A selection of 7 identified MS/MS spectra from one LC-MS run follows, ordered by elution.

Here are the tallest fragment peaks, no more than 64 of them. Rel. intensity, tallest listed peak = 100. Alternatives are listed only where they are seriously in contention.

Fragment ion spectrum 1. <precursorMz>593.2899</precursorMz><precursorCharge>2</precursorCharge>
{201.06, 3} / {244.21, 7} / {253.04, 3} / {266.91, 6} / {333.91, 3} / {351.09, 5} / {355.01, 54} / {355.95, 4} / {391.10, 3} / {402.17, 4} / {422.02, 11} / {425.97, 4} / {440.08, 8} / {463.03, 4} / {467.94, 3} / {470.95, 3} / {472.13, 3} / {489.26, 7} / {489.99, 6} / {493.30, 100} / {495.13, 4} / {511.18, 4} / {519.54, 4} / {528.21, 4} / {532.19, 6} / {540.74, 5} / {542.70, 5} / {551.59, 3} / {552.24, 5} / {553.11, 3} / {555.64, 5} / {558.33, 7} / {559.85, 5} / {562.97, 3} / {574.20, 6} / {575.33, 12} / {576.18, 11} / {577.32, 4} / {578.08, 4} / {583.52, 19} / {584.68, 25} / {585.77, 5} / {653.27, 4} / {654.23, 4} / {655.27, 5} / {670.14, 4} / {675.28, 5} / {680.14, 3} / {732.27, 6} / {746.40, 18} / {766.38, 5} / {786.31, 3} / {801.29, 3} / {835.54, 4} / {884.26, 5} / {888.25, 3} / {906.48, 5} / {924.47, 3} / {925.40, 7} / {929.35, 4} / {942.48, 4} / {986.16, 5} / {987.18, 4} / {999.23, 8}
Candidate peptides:
1) EAPAAADASSAPK (0.99)
Mods: none
Formula: C49H80N14O20
Matched intensity: 33%
Measured neutral mass: 1184.565 Da
Order not fixed by the main ion series: E1-A2, P3-A5, D7-A8, S10-A11, P12-K13
Explained peaks:
{201.06, 3} (b2) / {244.21, 7} (y2) / {253.04, 3} (n/a) / {266.91, 6} (n/a) / {333.91, 3} (n/a) / {351.09, 5} (b4-H2O) / {355.01, 54} (n/a) / {355.95, 4} (n/a) / {391.10, 3} (n/a) / {402.17, 4} (y4) / {422.02, 11} (n/a) / {425.97, 4} (n/a) / {440.08, 8} (n/a) / {463.03, 4} (n/a) / {467.94, 3} (n/a) / {470.95, 3} (n/a) / {472.13, 3} (n/a) / {489.26, 7} (y5) / {489.99, 6} (n/a) / {493.30, 100} (y11^2) / {495.13, 4} (n/a) / {511.18, 4} (b6) / {519.54, 4} (n/a) / {528.21, 4} (n/a) / {532.19, 6} (n/a) / {540.74, 5} (n/a) / {542.70, 5} (n/a) / {551.59, 3} (n/a) / {552.24, 5} (n/a) / {553.11, 3} (n/a) / {555.64, 5} (n/a) / {558.33, 7} (n/a) / {559.85, 5} (n/a) / {562.97, 3} (n/a) / {574.20, 6} (n/a) / {575.33, 12} (n/a) / {576.18, 11} (n/a) / {577.32, 4} (n/a) / {578.08, 4} (n/a) / {583.52, 19} (n/a) / {584.68, 25} (n/a) / {585.77, 5} (n/a) / {653.27, 4} (n/a) / {654.23, 4} (n/a) / {655.27, 5} (n/a) / {670.14, 4} (n/a) / {675.28, 5} (y7) / {680.14, 3} (n/a) / {732.27, 6} (n/a) / {746.40, 18} (y8) / {766.38, 5} (b9-H2O) / {786.31, 3} (n/a) / {801.29, 3} (n/a) / {835.54, 4} (n/a) / {884.26, 5} (n/a) / {888.25, 3} (n/a) / {906.48, 5} (n/a) / {924.47, 3} (b11-H2O) / {925.40, 7} (n/a) / {929.35, 4} (n/a) / {942.48, 4} (b11) / {986.16, 5} (n/a) / {987.18, 4} (n/a) / {999.23, 8} (n/a)

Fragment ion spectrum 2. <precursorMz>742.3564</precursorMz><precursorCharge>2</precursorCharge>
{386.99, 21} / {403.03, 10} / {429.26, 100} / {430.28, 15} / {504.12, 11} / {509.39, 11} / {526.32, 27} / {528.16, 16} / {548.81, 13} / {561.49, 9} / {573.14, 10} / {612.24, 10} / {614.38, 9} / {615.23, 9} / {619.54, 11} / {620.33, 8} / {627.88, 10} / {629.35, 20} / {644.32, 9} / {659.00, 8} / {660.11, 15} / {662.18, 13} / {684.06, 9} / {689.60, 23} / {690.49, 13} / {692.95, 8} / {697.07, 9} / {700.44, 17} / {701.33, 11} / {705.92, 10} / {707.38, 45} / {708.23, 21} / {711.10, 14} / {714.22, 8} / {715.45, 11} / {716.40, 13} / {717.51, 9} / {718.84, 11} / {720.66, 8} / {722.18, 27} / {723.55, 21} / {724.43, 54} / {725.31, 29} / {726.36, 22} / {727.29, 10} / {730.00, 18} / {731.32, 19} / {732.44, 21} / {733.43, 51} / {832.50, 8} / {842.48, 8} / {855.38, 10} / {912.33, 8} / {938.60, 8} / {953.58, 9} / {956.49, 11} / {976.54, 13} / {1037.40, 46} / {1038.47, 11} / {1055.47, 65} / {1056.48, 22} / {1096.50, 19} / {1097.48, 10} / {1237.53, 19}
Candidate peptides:
1) FVDSDQYTVPQGK (0.90)
Mods: none
Formula: C66H98N16O23
Matched intensity: 33%
Measured neutral mass: 1482.698 Da
Order not fixed by the main ion series: F1-V2, D3-Y7, P10-K13
Explained peaks:
{386.99, 21} (n/a) / {403.03, 10} (n/a) / {429.26, 100} (y4) / {430.28, 15} (y4 M+1) / {504.12, 11} (n/a) / {509.39, 11} (n/a) / {526.32, 27} (n/a) / {528.16, 16} (y5) / {548.81, 13} (n/a) / {561.49, 9} (n/a) / {573.14, 10} (n/a) / {612.24, 10} (n/a) / {614.38, 9} (n/a) / {615.23, 9} (n/a) / {619.54, 11} (n/a) / {620.33, 8} (n/a) / {627.88, 10} (n/a) / {629.35, 20} (y6) / {644.32, 9} (n/a) / {659.00, 8} (n/a) / {660.11, 15} (n/a) / {662.18, 13} (n/a) / {684.06, 9} (n/a) / {689.60, 23} (n/a) / {690.49, 13} (n/a) / {692.95, 8} (n/a) / {697.07, 9} (n/a) / {700.44, 17} (n/a) / {701.33, 11} (n/a) / {705.92, 10} (n/a) / {707.38, 45} (n/a) / {708.23, 21} (n/a) / {711.10, 14} (n/a) / {714.22, 8} (n/a) / {715.45, 11} (n/a) / {716.40, 13} (n/a) / {717.51, 9} (n/a) / {718.84, 11} (n/a) / {720.66, 8} (n/a) / {722.18, 27} (n/a) / {723.55, 21} (n/a) / {724.43, 54} (n/a) / {725.31, 29} (n/a) / {726.36, 22} (n/a) / {727.29, 10} (n/a) / {730.00, 18} (n/a) / {731.32, 19} (n/a) / {732.44, 21} (n/a) / {733.43, 51} (precursor-H2O^2) / {832.50, 8} (n/a) / {842.48, 8} (n/a) / {855.38, 10} (b7) / {912.33, 8} (n/a) / {938.60, 8} (n/a) / {953.58, 9} (n/a) / {956.49, 11} (b8) / {976.54, 13} (n/a) / {1037.40, 46} (b9-H2O) / {1038.47, 11} (n/a) / {1055.47, 65} (b9) / {1056.48, 22} (b9 M+1) / {1096.50, 19} (n/a) / {1097.48, 10} (n/a) / {1237.53, 19} (y11)

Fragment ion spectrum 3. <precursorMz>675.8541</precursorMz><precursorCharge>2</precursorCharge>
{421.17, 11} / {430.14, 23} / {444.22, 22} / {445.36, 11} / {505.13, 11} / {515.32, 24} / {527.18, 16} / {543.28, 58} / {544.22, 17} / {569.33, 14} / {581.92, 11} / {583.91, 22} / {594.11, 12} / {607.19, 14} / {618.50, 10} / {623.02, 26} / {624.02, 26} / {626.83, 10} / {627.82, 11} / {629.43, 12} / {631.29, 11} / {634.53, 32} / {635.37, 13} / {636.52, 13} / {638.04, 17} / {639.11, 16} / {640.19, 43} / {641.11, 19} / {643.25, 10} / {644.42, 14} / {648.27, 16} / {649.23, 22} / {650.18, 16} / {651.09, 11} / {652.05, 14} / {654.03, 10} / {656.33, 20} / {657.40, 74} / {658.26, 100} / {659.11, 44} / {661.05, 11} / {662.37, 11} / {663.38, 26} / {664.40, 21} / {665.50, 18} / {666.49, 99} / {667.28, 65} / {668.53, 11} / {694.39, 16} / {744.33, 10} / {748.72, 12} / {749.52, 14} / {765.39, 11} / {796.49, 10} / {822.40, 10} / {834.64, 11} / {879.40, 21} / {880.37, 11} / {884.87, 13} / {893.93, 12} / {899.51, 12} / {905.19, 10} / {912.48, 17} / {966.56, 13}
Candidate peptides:
1) AIAESGGASSVVFR (0.99)
Mods: none
Formula: C58H95N17O20
Matched intensity: 28%
Measured neutral mass: 1349.694 Da
Order not fixed by the main ion series: I2-E4, S10-V11, V12-R14
Explained peaks:
{421.17, 11} (y3) / {430.14, 23} (n/a) / {444.22, 22} (a5) / {445.36, 11} (n/a) / {505.13, 11} (n/a) / {515.32, 24} (n/a) / {527.18, 16} (n/a) / {543.28, 58} (n/a) / {544.22, 17} (n/a) / {569.33, 14} (n/a) / {581.92, 11} (n/a) / {583.91, 22} (n/a) / {594.11, 12} (n/a) / {607.19, 14} (y5) / {618.50, 10} (n/a) / {623.02, 26} (n/a) / {624.02, 26} (n/a) / {626.83, 10} (n/a) / {627.82, 11} (n/a) / {629.43, 12} (n/a) / {631.29, 11} (n/a) / {634.53, 32} (n/a) / {635.37, 13} (n/a) / {636.52, 13} (n/a) / {638.04, 17} (n/a) / {639.11, 16} (n/a) / {640.19, 43} (y13^2) / {641.11, 19} (n/a) / {643.25, 10} (n/a) / {644.42, 14} (n/a) / {648.27, 16} (n/a) / {649.23, 22} (n/a) / {650.18, 16} (n/a) / {651.09, 11} (n/a) / {652.05, 14} (n/a) / {654.03, 10} (n/a) / {656.33, 20} (n/a) / {657.40, 74} (b8) / {658.26, 100} (n/a) / {659.11, 44} (n/a) / {661.05, 11} (n/a) / {662.37, 11} (n/a) / {663.38, 26} (n/a) / {664.40, 21} (n/a) / {665.50, 18} (n/a) / {666.49, 99} (precursor-H2O^2) / {667.28, 65} (n/a) / {668.53, 11} (n/a) / {694.39, 16} (y6) / {744.33, 10} (b9) / {748.72, 12} (n/a) / {749.52, 14} (n/a) / {765.39, 11} (y7) / {796.49, 10} (n/a) / {822.40, 10} (y8) / {834.64, 11} (n/a) / {879.40, 21} (y9) / {880.37, 11} (y9 M+1) / {884.87, 13} (n/a) / {893.93, 12} (n/a) / {899.51, 12} (n/a) / {905.19, 10} (n/a) / {912.48, 17} (b11-H2O) / {966.56, 13} (y10)

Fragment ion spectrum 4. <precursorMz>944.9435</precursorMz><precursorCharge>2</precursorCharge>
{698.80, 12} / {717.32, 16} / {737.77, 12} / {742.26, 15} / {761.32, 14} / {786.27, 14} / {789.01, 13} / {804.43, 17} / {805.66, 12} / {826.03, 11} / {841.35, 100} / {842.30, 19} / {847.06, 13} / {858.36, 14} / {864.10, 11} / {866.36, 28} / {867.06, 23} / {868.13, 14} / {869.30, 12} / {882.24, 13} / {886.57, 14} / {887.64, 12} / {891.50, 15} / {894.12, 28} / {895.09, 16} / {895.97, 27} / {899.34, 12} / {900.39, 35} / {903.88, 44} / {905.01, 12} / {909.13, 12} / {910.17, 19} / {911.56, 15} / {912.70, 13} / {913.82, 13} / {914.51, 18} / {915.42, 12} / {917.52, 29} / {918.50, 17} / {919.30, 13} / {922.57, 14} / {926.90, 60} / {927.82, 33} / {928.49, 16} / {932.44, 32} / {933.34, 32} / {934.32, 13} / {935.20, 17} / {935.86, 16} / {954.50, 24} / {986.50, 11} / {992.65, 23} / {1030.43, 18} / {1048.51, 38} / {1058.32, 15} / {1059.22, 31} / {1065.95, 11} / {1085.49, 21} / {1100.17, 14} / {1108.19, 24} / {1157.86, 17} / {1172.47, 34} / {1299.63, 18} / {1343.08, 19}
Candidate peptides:
1) GVSSC(cam)LLSMLPDGFYDK (0.90)
Mods: carbamidomethylation on C5
Formula: C83H129N19O27S2
Matched intensity: 25%
Measured neutral mass: 1887.872 Da
Order not fixed by the main ion series: G1-V2, S3-L7, P11-K17
Explained peaks:
{698.80, 12} (n/a) / {717.32, 16} (b7) / {737.77, 12} (n/a) / {742.26, 15} (n/a) / {761.32, 14} (n/a) / {786.27, 14} (n/a) / {789.01, 13} (n/a) / {804.43, 17} (b8) / {805.66, 12} (n/a) / {826.03, 11} (n/a) / {841.35, 100} (y7) / {842.30, 19} (y7 M+1) / {847.06, 13} (n/a) / {858.36, 14} (n/a) / {864.10, 11} (n/a) / {866.36, 28} (n/a) / {867.06, 23} (y15^2) / {868.13, 14} (n/a) / {869.30, 12} (n/a) / {882.24, 13} (n/a) / {886.57, 14} (n/a) / {887.64, 12} (n/a) / {891.50, 15} (n/a) / {894.12, 28} (n/a) / {895.09, 16} (n/a) / {895.97, 27} (n/a) / {899.34, 12} (n/a) / {900.39, 35} (n/a) / {903.88, 44} (n/a) / {905.01, 12} (n/a) / {909.13, 12} (n/a) / {910.17, 19} (n/a) / {911.56, 15} (n/a) / {912.70, 13} (n/a) / {913.82, 13} (n/a) / {914.51, 18} (n/a) / {915.42, 12} (n/a) / {917.52, 29} (n/a) / {918.50, 17} (n/a) / {919.30, 13} (n/a) / {922.57, 14} (n/a) / {926.90, 60} (n/a) / {927.82, 33} (n/a) / {928.49, 16} (n/a) / {932.44, 32} (n/a) / {933.34, 32} (n/a) / {934.32, 13} (n/a) / {935.20, 17} (n/a) / {935.86, 16} (precursor-H2O^2) / {954.50, 24} (y8) / {986.50, 11} (n/a) / {992.65, 23} (n/a) / {1030.43, 18} (n/a) / {1048.51, 38} (b10) / {1058.32, 15} (n/a) / {1059.22, 31} (n/a) / {1065.95, 11} (n/a) / {1085.49, 21} (y9) / {1100.17, 14} (n/a) / {1108.19, 24} (n/a) / {1157.86, 17} (n/a) / {1172.47, 34} (y10) / {1299.63, 18} (b13-H2O) / {1343.08, 19} (n/a)

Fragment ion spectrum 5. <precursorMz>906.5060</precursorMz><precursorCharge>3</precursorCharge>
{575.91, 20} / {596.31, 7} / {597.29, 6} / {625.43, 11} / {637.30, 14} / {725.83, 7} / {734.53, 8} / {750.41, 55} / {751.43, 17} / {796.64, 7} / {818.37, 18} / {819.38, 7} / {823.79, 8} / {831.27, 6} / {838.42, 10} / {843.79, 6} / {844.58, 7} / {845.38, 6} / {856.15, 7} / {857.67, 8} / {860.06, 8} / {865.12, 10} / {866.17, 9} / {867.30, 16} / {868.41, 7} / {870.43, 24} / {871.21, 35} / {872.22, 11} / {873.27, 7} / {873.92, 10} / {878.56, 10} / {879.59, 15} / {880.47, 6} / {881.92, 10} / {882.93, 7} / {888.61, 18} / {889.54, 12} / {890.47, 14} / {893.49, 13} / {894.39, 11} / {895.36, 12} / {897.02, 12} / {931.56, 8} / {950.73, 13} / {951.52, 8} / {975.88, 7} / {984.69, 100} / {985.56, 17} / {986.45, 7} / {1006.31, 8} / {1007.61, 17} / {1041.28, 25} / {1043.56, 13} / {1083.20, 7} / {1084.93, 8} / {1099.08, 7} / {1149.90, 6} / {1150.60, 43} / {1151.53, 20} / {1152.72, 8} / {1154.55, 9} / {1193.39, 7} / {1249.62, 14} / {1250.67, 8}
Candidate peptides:
1) AVPQAAVLPPVPGATVVPFTAMQAAVSK (0.90)
Mods: none
Formula: C125H205N31O34S
Matched intensity: 41%
Measured neutral mass: 2716.496 Da
Order not fixed by the main ion series: A1-V7, P9-V11, P12-V16, P18-K28
Explained peaks:
{575.91, 20} (y11^2) / {596.31, 7} (n/a) / {597.29, 6} (n/a) / {625.43, 11} (y12^2) / {637.30, 14} (b7) / {725.83, 7} (n/a) / {734.53, 8} (n/a) / {750.41, 55} (b8) / {751.43, 17} (b8 M+1) / {796.64, 7} (n/a) / {818.37, 18} (n/a) / {819.38, 7} (n/a) / {823.79, 8} (n/a) / {831.27, 6} (n/a) / {838.42, 10} (y17^2) / {843.79, 6} (n/a) / {844.58, 7} (n/a) / {845.38, 6} (n/a) / {856.15, 7} (n/a) / {857.67, 8} (n/a) / {860.06, 8} (n/a) / {865.12, 10} (n/a) / {866.17, 9} (n/a) / {867.30, 16} (n/a) / {868.41, 7} (n/a) / {870.43, 24} (n/a) / {871.21, 35} (n/a) / {872.22, 11} (n/a) / {873.27, 7} (n/a) / {873.92, 10} (n/a) / {878.56, 10} (y18-H2O^2) / {879.59, 15} (n/a) / {880.47, 6} (n/a) / {881.92, 10} (n/a) / {882.93, 7} (n/a) / {888.61, 18} (n/a) / {889.54, 12} (n/a) / {890.47, 14} (n/a) / {893.49, 13} (n/a) / {894.39, 11} (n/a) / {895.36, 12} (n/a) / {897.02, 12} (n/a) / {931.56, 8} (n/a) / {950.73, 13} (n/a) / {951.52, 8} (n/a) / {975.88, 7} (n/a) / {984.69, 100} (y20^2) / {985.56, 17} (n/a) / {986.45, 7} (n/a) / {1006.31, 8} (n/a) / {1007.61, 17} (n/a) / {1041.28, 25} (y21^2) / {1043.56, 13} (b11) / {1083.20, 7} (n/a) / {1084.93, 8} (n/a) / {1099.08, 7} (n/a) / {1149.90, 6} (n/a) / {1150.60, 43} (y11) / {1151.53, 20} (y11 M+1) / {1152.72, 8} (n/a) / {1154.55, 9} (n/a) / {1193.39, 7} (n/a) / {1249.62, 14} (y12) / {1250.67, 8} (y12 M+1)

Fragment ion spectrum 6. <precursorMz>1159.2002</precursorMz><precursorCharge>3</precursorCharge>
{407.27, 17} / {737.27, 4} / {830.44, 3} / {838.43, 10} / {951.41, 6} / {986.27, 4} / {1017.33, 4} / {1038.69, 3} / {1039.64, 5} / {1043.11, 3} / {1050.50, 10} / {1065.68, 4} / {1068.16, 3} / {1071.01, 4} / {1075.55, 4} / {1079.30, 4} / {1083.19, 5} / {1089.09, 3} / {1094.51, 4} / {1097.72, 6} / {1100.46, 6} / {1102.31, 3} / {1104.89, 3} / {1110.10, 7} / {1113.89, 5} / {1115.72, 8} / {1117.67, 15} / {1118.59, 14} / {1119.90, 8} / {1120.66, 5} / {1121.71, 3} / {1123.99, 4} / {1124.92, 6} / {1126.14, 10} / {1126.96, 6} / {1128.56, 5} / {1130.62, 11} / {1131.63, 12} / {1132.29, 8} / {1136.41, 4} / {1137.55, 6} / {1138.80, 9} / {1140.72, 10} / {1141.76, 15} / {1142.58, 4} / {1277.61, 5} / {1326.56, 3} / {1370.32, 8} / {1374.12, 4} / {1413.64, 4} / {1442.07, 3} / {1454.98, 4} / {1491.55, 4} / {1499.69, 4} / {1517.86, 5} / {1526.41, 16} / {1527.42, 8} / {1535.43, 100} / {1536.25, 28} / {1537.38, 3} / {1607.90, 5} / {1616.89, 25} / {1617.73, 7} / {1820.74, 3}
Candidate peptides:
1) IEAGAVDQSDGSFLDDAQQEEGYVLTC(cam)VAYPK (0.90)
Mods: carbamidomethylation on C27
Formula: C150H227N37O56S
Matched intensity: 44%
Measured neutral mass: 3474.579 Da
Order not fixed by the main ion series: I1-A5, V6-S12, L14-G22, C27-V28, P31-K32
Explained peaks:
{407.27, 17} (y3) / {737.27, 4} (y6) / {830.44, 3} (n/a) / {838.43, 10} (y7) / {951.41, 6} (y8) / {986.27, 4} (n/a) / {1017.33, 4} (n/a) / {1038.69, 3} (n/a) / {1039.64, 5} (n/a) / {1043.11, 3} (n/a) / {1050.50, 10} (y9) / {1065.68, 4} (n/a) / {1068.16, 3} (n/a) / {1071.01, 4} (n/a) / {1075.55, 4} (n/a) / {1079.30, 4} (n/a) / {1083.19, 5} (n/a) / {1089.09, 3} (n/a) / {1094.51, 4} (b21-H2O^2) / {1097.72, 6} (n/a) / {1100.46, 6} (n/a) / {1102.31, 3} (n/a) / {1104.89, 3} (n/a) / {1110.10, 7} (n/a) / {1113.89, 5} (n/a) / {1115.72, 8} (n/a) / {1117.67, 15} (n/a) / {1118.59, 14} (n/a) / {1119.90, 8} (n/a) / {1120.66, 5} (n/a) / {1121.71, 3} (n/a) / {1123.99, 4} (n/a) / {1124.92, 6} (n/a) / {1126.14, 10} (n/a) / {1126.96, 6} (n/a) / {1128.56, 5} (n/a) / {1130.62, 11} (b12) / {1131.63, 12} (n/a) / {1132.29, 8} (b22^2) / {1136.41, 4} (n/a) / {1137.55, 6} (n/a) / {1138.80, 9} (n/a) / {1140.72, 10} (n/a) / {1141.76, 15} (n/a) / {1142.58, 4} (n/a) / {1277.61, 5} (b13) / {1326.56, 3} (n/a) / {1370.32, 8} (b26^2) / {1374.12, 4} (n/a) / {1413.64, 4} (n/a) / {1442.07, 3} (n/a) / {1454.98, 4} (n/a) / {1491.55, 4} (n/a) / {1499.69, 4} (b28^2) / {1517.86, 5} (y27^2) / {1526.41, 16} (b29-H2O^2) / {1527.42, 8} (n/a) / {1535.43, 100} (b29^2) / {1536.25, 28} (n/a) / {1537.38, 3} (n/a) / {1607.90, 5} (n/a) / {1616.89, 25} (b30^2) / {1617.73, 7} (n/a) / {1820.74, 3} (n/a)

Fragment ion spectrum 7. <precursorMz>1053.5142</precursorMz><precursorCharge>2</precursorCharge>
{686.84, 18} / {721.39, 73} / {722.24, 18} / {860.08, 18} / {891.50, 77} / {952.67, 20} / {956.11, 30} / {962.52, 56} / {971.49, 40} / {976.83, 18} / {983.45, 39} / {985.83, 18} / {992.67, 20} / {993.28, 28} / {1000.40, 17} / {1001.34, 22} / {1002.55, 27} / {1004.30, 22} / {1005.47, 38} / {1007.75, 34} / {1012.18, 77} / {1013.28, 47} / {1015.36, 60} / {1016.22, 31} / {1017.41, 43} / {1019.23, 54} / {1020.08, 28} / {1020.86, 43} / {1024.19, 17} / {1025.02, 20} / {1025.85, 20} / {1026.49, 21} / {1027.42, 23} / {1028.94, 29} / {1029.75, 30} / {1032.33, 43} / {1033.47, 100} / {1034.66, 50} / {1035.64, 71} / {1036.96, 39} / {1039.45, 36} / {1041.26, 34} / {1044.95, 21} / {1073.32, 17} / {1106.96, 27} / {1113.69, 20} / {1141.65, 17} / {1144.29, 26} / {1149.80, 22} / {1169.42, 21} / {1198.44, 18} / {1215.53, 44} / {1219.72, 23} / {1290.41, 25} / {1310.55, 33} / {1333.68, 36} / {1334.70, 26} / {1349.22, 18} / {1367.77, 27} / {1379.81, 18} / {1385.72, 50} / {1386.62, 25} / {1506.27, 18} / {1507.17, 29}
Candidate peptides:
1) DQDDWINSVAAGLGTGALFR (0.90)
Mods: none
Formula: C92H140N26O31
Matched intensity: 29%
Measured neutral mass: 2105.014 Da
Order not fixed by the main ion series: D1-I6, S8-V9, G12-L13, G14-R20
Explained peaks:
{686.84, 18} (n/a) / {721.39, 73} (y7) / {722.24, 18} (y7 M+1) / {860.08, 18} (n/a) / {891.50, 77} (y9) / {952.67, 20} (n/a) / {956.11, 30} (n/a) / {962.52, 56} (y10) / {971.49, 40} (n/a) / {976.83, 18} (n/a) / {983.45, 39} (n/a) / {985.83, 18} (n/a) / {992.67, 20} (n/a) / {993.28, 28} (n/a) / {1000.40, 17} (n/a) / {1001.34, 22} (n/a) / {1002.55, 27} (n/a) / {1004.30, 22} (n/a) / {1005.47, 38} (n/a) / {1007.75, 34} (n/a) / {1012.18, 77} (n/a) / {1013.28, 47} (n/a) / {1015.36, 60} (n/a) / {1016.22, 31} (n/a) / {1017.41, 43} (n/a) / {1019.23, 54} (n/a) / {1020.08, 28} (n/a) / {1020.86, 43} (n/a) / {1024.19, 17} (n/a) / {1025.02, 20} (n/a) / {1025.85, 20} (n/a) / {1026.49, 21} (n/a) / {1027.42, 23} (n/a) / {1028.94, 29} (n/a) / {1029.75, 30} (n/a) / {1032.33, 43} (n/a) / {1033.47, 100} (y11) / {1034.66, 50} (y11 M+1) / {1035.64, 71} (n/a) / {1036.96, 39} (n/a) / {1039.45, 36} (n/a) / {1041.26, 34} (n/a) / {1044.95, 21} (n/a) / {1073.32, 17} (b9) / {1106.96, 27} (n/a) / {1113.69, 20} (n/a) / {1141.65, 17} (n/a) / {1144.29, 26} (n/a) / {1149.80, 22} (n/a) / {1169.42, 21} (n/a) / {1198.44, 18} (b11-NH3) / {1215.53, 44} (b11) / {1219.72, 23} (y13) / {1290.41, 25} (n/a) / {1310.55, 33} (n/a) / {1333.68, 36} (y14) / {1334.70, 26} (y14 M+1) / {1349.22, 18} (n/a) / {1367.77, 27} (n/a) / {1379.81, 18} (n/a) / {1385.72, 50} (b13) / {1386.62, 25} (b13 M+1) / {1506.27, 18} (n/a) / {1507.17, 29} (n/a)

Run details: Cleavage enzyme: trypsin. Precursors were fragmented using CID. The fragment scans are low resolution (about ±0.5 m/z).